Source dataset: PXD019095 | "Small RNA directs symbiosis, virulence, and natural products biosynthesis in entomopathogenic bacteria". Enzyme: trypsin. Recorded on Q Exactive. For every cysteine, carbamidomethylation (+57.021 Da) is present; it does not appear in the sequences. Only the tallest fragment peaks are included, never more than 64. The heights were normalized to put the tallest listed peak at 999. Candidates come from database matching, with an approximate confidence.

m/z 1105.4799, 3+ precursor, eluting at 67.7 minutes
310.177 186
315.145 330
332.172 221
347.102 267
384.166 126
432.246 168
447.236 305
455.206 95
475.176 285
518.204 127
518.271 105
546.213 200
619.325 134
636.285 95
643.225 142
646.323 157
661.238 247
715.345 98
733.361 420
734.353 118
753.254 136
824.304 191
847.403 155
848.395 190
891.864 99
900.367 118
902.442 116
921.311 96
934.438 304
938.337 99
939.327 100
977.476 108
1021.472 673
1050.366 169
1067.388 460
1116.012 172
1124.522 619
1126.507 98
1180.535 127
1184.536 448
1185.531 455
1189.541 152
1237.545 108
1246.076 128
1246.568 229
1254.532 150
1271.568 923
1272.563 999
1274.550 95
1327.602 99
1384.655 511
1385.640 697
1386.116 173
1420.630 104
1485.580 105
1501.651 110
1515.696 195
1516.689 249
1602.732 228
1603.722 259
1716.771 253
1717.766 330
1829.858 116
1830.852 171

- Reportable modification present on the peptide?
  No reportable modification.

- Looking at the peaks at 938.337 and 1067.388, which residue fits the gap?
  The residue matching the gap of 129.051 is glutamate (E), residue mass 129.043.

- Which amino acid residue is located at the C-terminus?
  Lysine, K.

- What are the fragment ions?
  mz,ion
310.177,y(2)
315.145,b(3)
347.102,internal-CAD
447.236,y(3)
475.176,b(4)
518.271,y(4)
546.213,b(5)
619.325,y(5)
636.285,y(11)^2
643.225,b(6)-18
646.323,internal-PSSFLN
661.238,b(6)
715.345,y(6)-18
733.361,y(6)
734.353,y(6)+i
824.304,b(7)
847.403,y(7)
921.311,b(8)-17
934.438,y(8)
938.337,b(8)
939.327,b(8)+i
1021.472,y(9)
1050.366,b(9)-17
1067.388,b(9)
1116.012,y(20)-17^2
1124.522,y(20)^2
1180.535,y(21)-17^2
1184.536,y(10)
1185.531,y(10)+i
1237.545,y(22)-17^2
1246.076,y(22)^2
1246.568,y(22)^2+i
1254.532,y(11)-17
1271.568,y(11)
1272.563,y(11)+i
1327.602,y(23)^2
1384.655,y(12)
1385.640,y(12)+i
1420.630,y(25)^2
1485.580,b(13)
1515.696,y(13)
1516.689,y(13)+i
1602.732,y(14)
1603.722,y(14)+i
1716.771,y(15)
1717.766,y(15)+i
1829.858,y(16)
1830.852,y(16)+i

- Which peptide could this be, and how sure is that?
  AGWCADYNEPSSFLNSMLSYSSNNTAHYK (99%)

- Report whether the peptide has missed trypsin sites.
  None present.

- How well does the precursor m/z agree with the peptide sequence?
  The computed m/z is 1105.4766; the error is therefore +3.0 ppm.

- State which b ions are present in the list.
  b3, b4, b5, b6, b7, b8, b9 and b13.